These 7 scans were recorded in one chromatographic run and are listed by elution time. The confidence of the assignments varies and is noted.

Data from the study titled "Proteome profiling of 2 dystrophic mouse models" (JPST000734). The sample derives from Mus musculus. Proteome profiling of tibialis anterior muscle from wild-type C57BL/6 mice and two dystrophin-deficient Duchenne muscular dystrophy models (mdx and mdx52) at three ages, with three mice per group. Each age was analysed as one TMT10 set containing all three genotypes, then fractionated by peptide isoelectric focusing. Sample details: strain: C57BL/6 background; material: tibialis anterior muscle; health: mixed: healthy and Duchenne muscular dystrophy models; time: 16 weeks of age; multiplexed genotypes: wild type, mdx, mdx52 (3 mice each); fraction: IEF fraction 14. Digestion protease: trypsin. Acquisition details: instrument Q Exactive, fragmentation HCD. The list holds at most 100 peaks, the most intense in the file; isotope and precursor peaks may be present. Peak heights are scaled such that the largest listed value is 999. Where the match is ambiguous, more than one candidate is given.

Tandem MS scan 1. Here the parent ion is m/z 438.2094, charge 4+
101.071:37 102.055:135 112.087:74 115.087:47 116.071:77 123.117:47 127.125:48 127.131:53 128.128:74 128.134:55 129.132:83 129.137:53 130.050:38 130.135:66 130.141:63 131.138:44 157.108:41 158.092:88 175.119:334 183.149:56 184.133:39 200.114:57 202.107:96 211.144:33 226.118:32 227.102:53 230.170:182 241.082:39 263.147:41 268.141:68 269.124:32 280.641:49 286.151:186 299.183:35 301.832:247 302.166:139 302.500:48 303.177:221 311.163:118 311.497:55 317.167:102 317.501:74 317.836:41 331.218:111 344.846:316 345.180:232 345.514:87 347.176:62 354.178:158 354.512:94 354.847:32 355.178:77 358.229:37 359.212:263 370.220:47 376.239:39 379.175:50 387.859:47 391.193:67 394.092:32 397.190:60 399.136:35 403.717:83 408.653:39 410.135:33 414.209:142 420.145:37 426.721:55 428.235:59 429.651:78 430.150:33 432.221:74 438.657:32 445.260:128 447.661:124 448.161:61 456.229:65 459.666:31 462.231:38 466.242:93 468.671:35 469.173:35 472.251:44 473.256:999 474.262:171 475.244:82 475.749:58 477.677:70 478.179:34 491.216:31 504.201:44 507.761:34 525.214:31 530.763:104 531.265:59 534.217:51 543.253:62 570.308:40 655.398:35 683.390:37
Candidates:
  [TMT6plex]-ENPLLPEEEEQR + a calcium ion in place of two protons (+37.947 Da) (site open), fairly confident
Precursor neutral mass: 1748.808 Da
Peak labels:
101.071  immonium Q
102.055  immonium E
112.087  immonium R-NH3
127.125  reporter ion
127.131  reporter ion
128.128  reporter ion
128.134  reporter ion
129.132  reporter ion
129.137  reporter ion
130.135  reporter ion
130.141  reporter ion
131.138  reporter ion
157.108  y1-H2O
158.092  y1-NH3
175.119  y1
183.149  int PL-CO
211.144  int PL
227.102  int PE
230.170  intact tag
286.151  y2-NH3
303.177  y2
331.218  a1
359.212  b1
394.092  int PEE[Cation:Ca]
414.209  y3-H2O
420.145  y6-H2O 2+
432.221  y3
445.260  a2
456.229  b2-NH3
468.671  y7-H2O 2+
469.173  y7-H2O 2+ isotope
473.256  b2
474.262  b2 isotope
477.677  y7 2+
478.179  y7 2+ isotope
525.214  y8-H2O 2+
534.217  y8 2+
543.253  y4-H2O
570.308  b3
655.398  a4
683.390  b4

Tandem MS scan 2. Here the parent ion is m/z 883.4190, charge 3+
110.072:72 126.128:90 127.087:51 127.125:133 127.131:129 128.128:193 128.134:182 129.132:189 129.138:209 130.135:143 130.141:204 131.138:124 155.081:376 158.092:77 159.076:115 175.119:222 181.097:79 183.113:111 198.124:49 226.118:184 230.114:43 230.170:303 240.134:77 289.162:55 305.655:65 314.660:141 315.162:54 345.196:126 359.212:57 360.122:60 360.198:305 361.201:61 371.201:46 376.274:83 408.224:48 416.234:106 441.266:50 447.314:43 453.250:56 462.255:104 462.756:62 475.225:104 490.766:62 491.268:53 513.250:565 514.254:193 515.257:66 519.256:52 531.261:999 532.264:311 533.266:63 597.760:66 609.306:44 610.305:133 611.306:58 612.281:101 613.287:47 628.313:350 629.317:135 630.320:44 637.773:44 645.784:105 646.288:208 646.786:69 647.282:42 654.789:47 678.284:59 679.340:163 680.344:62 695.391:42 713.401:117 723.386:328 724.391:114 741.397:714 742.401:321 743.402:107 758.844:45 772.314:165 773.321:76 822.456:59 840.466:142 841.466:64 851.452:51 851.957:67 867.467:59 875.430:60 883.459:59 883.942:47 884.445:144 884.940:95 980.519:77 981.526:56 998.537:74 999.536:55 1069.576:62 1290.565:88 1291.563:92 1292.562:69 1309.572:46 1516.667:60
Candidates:
  [TMT6plex]-DADPLVTGAPGAPM[Oxidation]D[Dehydrated]LQC[Carbamidomethyl]HDANR, leaning
Precursor neutral mass: 2647.235 Da
Peak labels:
110.072  immonium H
126.128  reporter ion
127.087  int PG-CO
127.125  reporter ion
127.131  reporter ion
128.128  reporter ion
128.134  reporter ion
129.132  reporter ion
129.138  reporter ion
130.135  reporter ion
130.141  reporter ion
131.138  reporter ion
155.081  int PG
158.092  y1-NH3
159.076  int TG
175.119  y1
226.118  int GAP
230.114  int TGA
230.170  intact tag
289.162  y2
345.196  b1
360.198  y3
361.201  y3 isotope
416.234  b2
475.225  y4
513.250  b3-H2O
514.254  b3-H2O isotope
515.257  b3-H2O 2nd isotope
531.261  b3
532.264  b3 isotope
533.266  b3 2nd isotope
610.305  b4-H2O
611.306  b4-H2O isotope
612.281  y5
613.287  y5 isotope
628.313  b4
629.317  b4 isotope
630.320  b4 2nd isotope
713.401  a5
723.386  b5-H2O
724.391  b5-H2O isotope
741.397  b5
742.401  b5 isotope
743.402  b5 2nd isotope
772.314  y6
773.321  y6 isotope
822.456  b6-H2O
840.466  b6
841.466  b6 isotope
980.519  b8-H2O
981.526  b8-H2O isotope
998.537  b8
999.536  b8 isotope
1069.576  b9
1290.565  y11-CH4SO
1291.563  y11-CH4SO isotope
1292.562  y11-CH4SO 2nd isotope

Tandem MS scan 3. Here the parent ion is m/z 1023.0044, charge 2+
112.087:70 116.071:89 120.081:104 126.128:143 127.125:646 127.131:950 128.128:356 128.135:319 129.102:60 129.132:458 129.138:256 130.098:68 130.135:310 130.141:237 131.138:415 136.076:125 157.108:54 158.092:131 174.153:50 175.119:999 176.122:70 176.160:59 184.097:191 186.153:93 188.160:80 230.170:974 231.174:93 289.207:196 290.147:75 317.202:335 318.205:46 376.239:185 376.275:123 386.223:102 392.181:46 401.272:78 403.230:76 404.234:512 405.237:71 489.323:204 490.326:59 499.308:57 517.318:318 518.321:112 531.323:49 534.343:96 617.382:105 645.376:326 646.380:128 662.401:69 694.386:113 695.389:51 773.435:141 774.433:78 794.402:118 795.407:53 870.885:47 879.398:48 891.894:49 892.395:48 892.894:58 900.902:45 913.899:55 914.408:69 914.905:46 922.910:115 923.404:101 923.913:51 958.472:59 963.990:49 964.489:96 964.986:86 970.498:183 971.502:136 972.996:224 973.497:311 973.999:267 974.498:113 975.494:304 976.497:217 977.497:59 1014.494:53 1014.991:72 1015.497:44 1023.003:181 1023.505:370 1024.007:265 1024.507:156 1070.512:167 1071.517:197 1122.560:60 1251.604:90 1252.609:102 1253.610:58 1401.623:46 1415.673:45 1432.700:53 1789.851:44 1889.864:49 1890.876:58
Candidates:
  [TMT6plex]-SSLQQSDFEYK[Succinyl]LDR, fairly confident
Molecular formula: C86[13C]4H138N21[15N]O32; Calculated monoisotopic mass: 2043.9952 Da; Backbone bonds with an ion: 11 of 13; Precursor neutral mass: 2043.994 Da
Peak labels:
112.087  immonium R-NH3
120.081  immonium F
126.128  reporter ion
127.125  reporter ion
127.131  reporter ion
128.128  reporter ion
128.135  reporter ion
129.132  reporter ion
129.138  reporter ion
130.135  reporter ion
130.141  reporter ion
131.138  reporter ion
136.076  immonium Y
157.108  y1-H2O
158.092  y1-NH3
175.119  y1
176.122  y1 isotope
230.170  intact tag
231.174  intact tag isotope
289.207  a1
290.147  y2
317.202  b1
318.205  b1 isotope
376.239  a2
386.223  b2-H2O
392.181  int YK[Succinyl]
403.230  y3
404.234  b2
405.237  b2 isotope
489.323  a3
490.326  a3 isotope
499.308  b3-H2O
517.318  b3
518.321  b3 isotope
617.382  a4
645.376  b4
646.380  b4 isotope
773.435  b5
774.433  b5 isotope
794.402  y5
795.407  y5 isotope
958.472  b7-NH3
975.494  b7
976.497  b7 isotope
977.497  b7 2nd isotope
1014.494  precursor-NH3 2+
1014.991  precursor-NH3 2+ isotope
1015.497  precursor-NH3 2+ 2nd isotope
1023.003  precursor 2+
1023.505  precursor 2+ isotope
1024.007  precursor 2+ 2nd isotope
1024.507  precursor 2+ 3rd isotope
1070.512  y7
1071.517  y7 isotope
1122.560  b8
1251.604  b9
1252.609  b9 isotope
1253.610  b9 2nd isotope

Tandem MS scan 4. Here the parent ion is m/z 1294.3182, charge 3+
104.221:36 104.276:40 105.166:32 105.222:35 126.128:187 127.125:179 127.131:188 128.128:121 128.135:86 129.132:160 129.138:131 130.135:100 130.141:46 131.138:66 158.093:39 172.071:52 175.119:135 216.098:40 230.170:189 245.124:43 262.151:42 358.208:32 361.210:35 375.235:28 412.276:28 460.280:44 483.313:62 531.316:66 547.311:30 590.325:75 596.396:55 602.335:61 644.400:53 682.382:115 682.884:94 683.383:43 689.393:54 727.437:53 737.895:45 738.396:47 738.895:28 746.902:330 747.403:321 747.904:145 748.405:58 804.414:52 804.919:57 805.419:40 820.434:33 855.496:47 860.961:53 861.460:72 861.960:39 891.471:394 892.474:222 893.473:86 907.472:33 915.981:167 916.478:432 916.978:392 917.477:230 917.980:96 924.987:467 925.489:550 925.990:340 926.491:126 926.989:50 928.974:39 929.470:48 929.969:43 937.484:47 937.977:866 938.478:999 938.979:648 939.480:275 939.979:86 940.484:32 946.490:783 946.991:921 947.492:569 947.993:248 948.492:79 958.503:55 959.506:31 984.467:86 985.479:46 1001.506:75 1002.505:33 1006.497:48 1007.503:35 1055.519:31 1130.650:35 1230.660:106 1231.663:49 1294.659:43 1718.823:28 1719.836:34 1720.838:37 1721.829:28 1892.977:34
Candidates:
  [TMT6plex]-ATNGSGQATSTAELLVTAETAPPNFSQRLQSM[Oxidation]TVR at M+1, doubtful
  [TMT6plex]-PSSVSSSSSTSSDQRLLDHM[Oxidation]APPPVAEQASPRAVR at M+1, doubtful
  [TMT6plex]-ATN[Deamidated]GSGQATSTAELLVTAETAPPNFSQRLQSM[Oxidation]TVR, doubtful
Precursor neutral mass: 3879.933 Da (M+1 peak)
Peak labels for the leading candidate:
126.128  reporter ion
127.125  reporter ion
127.131  reporter ion
128.128  reporter ion
128.135  reporter ion
129.132  reporter ion
129.138  reporter ion
130.135  reporter ion
130.141  reporter ion
131.138  reporter ion
158.093  y1-NH3
175.119  y1
358.208  y3-NH3
375.235  y3
915.981  y16-H2O 2+
916.478  b8
917.477  b8 isotope
924.987  y16 2+
925.489  y16 2+ isotope
925.990  y16 2+ 2nd isotope
926.491  y16 2+ 3rd isotope

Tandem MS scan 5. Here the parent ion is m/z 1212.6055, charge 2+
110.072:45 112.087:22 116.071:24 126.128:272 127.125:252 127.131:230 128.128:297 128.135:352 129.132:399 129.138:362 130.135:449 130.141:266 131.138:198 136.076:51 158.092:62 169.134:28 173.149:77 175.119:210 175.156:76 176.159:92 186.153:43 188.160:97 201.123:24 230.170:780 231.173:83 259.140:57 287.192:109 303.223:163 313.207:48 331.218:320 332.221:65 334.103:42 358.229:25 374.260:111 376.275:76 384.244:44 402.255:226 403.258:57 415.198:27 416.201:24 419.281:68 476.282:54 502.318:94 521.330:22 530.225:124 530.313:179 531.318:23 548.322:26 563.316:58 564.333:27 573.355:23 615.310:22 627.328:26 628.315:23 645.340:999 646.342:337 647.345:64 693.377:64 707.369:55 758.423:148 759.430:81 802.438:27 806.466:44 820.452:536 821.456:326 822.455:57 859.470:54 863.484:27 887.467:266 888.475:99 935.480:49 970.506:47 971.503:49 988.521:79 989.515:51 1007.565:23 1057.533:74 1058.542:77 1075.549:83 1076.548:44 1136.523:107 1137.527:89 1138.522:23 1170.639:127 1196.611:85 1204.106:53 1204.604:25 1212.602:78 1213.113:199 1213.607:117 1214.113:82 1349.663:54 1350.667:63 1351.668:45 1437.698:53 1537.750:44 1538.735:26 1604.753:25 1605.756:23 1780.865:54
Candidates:
  [TMT6plex]-TAQDLETSPVW[Dioxidation]DLGSSSLTR, fairly confident
Molecular formula: C100[13C]4H167N26[15N]O39; Calculated monoisotopic mass: 2423.2019 Da; Backbone bonds with an ion: 14 of 19; Precursor neutral mass: 2423.196 Da
Peak labels:
112.087  immonium R-NH3
126.128  reporter ion
127.125  reporter ion
127.131  reporter ion
128.128  reporter ion
128.135  reporter ion
129.132  reporter ion
129.138  reporter ion
130.135  reporter ion
130.141  reporter ion
131.138  reporter ion
158.092  y1-NH3
175.119  y1
201.123  int SL
230.170  intact tag
231.173  intact tag isotope
259.140  y2-NH3
303.223  a1
331.218  b1
332.221  b1 isotope
334.103  int W[Dioxidation]D
374.260  a2
384.244  b2-H2O
402.255  b2
403.258  b2 isotope
415.198  int PVW[Dioxidation]
476.282  y4
502.318  a3
530.225  int PVW[Dioxidation]D
530.313  b3
531.318  b3 isotope
563.316  y5
627.328  b4-H2O
628.315  b4-NH3
645.340  b4
646.342  b4 isotope
647.345  b4 2nd isotope
707.369  y7
758.423  b5
759.430  b5 isotope
802.438  y8-H2O
820.452  y8
821.456  y8 isotope
822.455  y8 2nd isotope
859.470  a6
887.467  b6
888.475  b6 isotope
935.480  y9
970.506  b7-H2O
971.503  b7-H2O isotope
988.521  b7
1057.533  b8-H2O
1058.542  b8-H2O isotope
1075.549  b8
1076.548  b8 isotope
1136.523  y10-NH3
1137.527  y10-NH3 isotope
1138.522  y10-NH3 2nd isotope
1212.602  precursor 2+
1213.113  precursor 2+ isotope
1213.607  precursor 2+ 2nd isotope
1214.113  precursor 2+ 3rd isotope
1349.663  y12
1350.667  y12 isotope
1351.668  y12 2nd isotope
1537.750  y14
1604.753  b12
1605.756  b12 isotope

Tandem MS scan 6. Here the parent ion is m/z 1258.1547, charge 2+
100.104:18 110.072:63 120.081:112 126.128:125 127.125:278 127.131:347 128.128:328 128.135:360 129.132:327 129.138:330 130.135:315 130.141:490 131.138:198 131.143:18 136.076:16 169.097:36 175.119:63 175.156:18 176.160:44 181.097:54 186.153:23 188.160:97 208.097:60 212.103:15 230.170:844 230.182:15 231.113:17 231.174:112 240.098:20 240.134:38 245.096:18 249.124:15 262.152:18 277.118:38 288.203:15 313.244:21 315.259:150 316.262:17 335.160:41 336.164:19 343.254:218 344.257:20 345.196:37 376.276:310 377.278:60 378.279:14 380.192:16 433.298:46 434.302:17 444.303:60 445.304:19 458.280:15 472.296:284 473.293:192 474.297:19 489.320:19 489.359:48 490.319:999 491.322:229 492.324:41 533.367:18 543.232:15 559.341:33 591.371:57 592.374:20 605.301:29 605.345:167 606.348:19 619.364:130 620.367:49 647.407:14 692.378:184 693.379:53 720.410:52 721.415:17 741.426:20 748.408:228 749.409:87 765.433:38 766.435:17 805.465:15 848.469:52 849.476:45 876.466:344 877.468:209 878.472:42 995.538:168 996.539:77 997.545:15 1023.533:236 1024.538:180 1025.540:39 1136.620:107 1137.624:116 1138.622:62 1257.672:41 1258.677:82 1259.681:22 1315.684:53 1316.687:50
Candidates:
  [TMT6plex]-IEFEQFLPM[Oxidation]MQAISN[Deamidated]NK[TMT6plex], tentative
  [TMT6plex]-IEFEQFLPMM[Oxidation]QAISN[Deamidated]NK[TMT6plex], tentative
Precursor neutral mass: 2514.295 Da
Peak labels for the leading candidate:
120.081  immonium F
126.128  reporter ion
127.125  reporter ion
127.131  reporter ion
128.128  reporter ion
128.135  reporter ion
129.132  reporter ion
129.138  reporter ion
130.135  reporter ion
130.141  reporter ion
131.138  reporter ion
131.143  reporter ion
230.170  intact tag
231.174  intact tag isotope
245.096  int PM[Oxidation]
249.124  int EF-CO
277.118  int EF
315.259  a1
316.262  a1 isotope
343.254  b1
344.257  b1 isotope
376.276  y1
377.278  y1 isotope
378.279  y1 2nd isotope
444.303  a2
445.304  a2 isotope
472.296  b2
473.293  y2-NH3
474.297  y2-NH3 isotope
490.319  y2
491.322  y2 isotope
492.324  y2 2nd isotope
591.371  a3
592.374  a3 isotope
605.345  y3
606.348  y3 isotope
619.364  b3
620.367  b3 isotope
692.378  y4
693.379  y4 isotope
720.410  a4
721.415  a4 isotope
748.408  b4
749.409  b4 isotope
805.465  y5
848.469  a5
849.476  a5 isotope
876.466  b5
877.468  b5 isotope
878.472  b5 2nd isotope
995.538  a6
996.539  a6 isotope
997.545  a6 2nd isotope
1023.533  b6
1024.538  b6 isotope
1025.540  b6 2nd isotope
1136.620  b7
1137.624  b7 isotope
1138.622  b7 2nd isotope
1315.684  y10-CH4SO
1316.687  y10-CH4SO isotope

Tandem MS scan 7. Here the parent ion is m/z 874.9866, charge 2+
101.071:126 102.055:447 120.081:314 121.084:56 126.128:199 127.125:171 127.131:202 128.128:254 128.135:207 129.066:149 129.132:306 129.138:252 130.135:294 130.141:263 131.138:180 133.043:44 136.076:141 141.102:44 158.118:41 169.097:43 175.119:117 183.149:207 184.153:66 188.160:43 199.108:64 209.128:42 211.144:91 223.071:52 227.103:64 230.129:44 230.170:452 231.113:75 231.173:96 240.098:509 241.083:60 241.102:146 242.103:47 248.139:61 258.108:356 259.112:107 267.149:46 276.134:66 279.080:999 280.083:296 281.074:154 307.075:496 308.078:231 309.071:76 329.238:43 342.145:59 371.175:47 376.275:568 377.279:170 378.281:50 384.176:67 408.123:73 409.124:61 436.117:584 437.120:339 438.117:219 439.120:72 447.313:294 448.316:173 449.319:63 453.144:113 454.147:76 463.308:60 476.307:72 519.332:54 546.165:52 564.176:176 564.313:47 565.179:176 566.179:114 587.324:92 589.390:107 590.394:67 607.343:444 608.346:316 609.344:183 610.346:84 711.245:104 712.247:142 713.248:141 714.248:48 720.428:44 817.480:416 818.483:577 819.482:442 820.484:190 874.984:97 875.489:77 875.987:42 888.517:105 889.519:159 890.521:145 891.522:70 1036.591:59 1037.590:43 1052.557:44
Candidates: unassigned
Precursor neutral mass: 1747.959 Da